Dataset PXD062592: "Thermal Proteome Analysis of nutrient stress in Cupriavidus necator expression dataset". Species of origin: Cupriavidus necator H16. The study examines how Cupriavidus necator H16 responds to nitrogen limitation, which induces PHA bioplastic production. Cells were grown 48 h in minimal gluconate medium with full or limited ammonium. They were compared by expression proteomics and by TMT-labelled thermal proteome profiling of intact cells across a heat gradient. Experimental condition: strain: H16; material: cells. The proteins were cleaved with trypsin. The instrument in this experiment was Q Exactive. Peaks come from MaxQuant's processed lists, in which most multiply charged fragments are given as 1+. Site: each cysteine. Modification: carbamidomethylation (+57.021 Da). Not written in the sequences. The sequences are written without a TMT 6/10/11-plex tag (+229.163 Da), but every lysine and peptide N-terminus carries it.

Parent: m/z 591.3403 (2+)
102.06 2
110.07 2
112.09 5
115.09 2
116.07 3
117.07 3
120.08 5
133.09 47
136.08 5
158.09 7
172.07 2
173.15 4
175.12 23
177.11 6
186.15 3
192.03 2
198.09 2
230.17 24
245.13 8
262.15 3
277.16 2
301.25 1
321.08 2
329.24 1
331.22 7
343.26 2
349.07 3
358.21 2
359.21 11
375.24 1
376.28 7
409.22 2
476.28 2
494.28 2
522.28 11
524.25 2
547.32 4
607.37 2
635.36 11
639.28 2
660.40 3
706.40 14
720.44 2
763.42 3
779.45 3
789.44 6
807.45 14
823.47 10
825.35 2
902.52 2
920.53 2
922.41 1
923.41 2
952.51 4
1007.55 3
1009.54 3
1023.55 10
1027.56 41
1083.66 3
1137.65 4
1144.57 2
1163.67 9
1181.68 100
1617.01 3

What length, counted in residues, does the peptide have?
It has 8 residues.

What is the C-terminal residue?
Arginine (R).

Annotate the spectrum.
175.12 = y1, 262.15 = y2, 375.24 = y3, 476.28 = y4, 547.32 = y5, 660.40 = y6, 823.47 = y7, 359.21 = b1, 522.28 = b2, 635.36 = b3, 706.40 = b4, 807.45 = b5, 920.53 = b6, 158.09 = y1-NH3, 245.13 = y2-NH3, 358.21 = y3-NH3, 789.44 = b5-H2O, 902.52 = b6-H2O, 331.22 = a1, 494.28 = a2, 607.37 = a3, 779.45 = a5, 1181.68 = precursor, 102.06 = imm E, 112.09 = imm R-NH3, 136.08 = imm Y, 230.17 = intact tag

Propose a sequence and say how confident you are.
EYLATLSR (0.99)

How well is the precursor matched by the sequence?
Calculated m/z 591.3400 implies an error of +0.5 ppm.

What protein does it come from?
C4-dicarboxylate ABC transporter substrate-binding protein (H16_A1508, Q0KBI1), residues 270 to 277.